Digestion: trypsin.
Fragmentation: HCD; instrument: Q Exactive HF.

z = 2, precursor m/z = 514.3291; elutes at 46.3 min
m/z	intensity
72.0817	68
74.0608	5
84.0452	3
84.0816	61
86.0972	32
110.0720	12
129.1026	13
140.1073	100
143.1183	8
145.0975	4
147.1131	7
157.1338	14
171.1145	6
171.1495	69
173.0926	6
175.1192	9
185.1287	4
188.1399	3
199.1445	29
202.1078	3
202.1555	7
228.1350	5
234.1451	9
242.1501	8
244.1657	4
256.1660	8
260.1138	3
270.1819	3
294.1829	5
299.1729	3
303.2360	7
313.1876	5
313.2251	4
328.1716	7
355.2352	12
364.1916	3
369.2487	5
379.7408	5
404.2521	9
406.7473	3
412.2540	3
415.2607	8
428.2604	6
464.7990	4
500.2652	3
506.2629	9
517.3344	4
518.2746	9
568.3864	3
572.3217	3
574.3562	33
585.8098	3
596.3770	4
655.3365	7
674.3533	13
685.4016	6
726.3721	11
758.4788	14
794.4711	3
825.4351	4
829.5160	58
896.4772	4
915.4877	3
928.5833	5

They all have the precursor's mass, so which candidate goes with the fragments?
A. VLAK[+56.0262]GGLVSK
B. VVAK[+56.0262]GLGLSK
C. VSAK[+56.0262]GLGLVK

B. Matched b and y ions per candidate: 4 for A, 14 for B and 3 for C.

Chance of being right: 0.90
Interpreted peaks:
| m/z | ion |
|---|---|
| 72.0817 | Imm-V |
| 84.0816 | Imm-K-NH3 |
| 86.0972 | Imm-L/I |
| 129.1026 | y1-H2O+ |
| 143.1183 | int(VA-CO) |
| 147.1131 | y1+ |
| 171.1145 | int(VA) |
| 171.1495 | a2+ |
| 199.1445 | b2+ |
| 228.1350 | int(GLG) |
| 234.1451 | y2+ |
| 242.1501 | int(K[+56.0262]G) |
| 256.1660 | b5++ |
| 270.1819 | b3+ |
| 313.1876 | int(AK[+56.0262]G) |
| 355.2352 | int(VAK[+56.0262]) |
| 379.7408 | y7++ |
| 404.2521 | y4+ |
| 406.7473 | y8-NH3++ |
| 412.2540 | int(VAK[+56.0262]G) |
| 415.2607 | y8++ |
| 464.7990 | y9++ |
| 517.3344 | y5+ |
| 574.3562 | y6+ |
| 758.4788 | y7+ |
| 829.5160 | y8+ |
| 928.5833 | y9+ |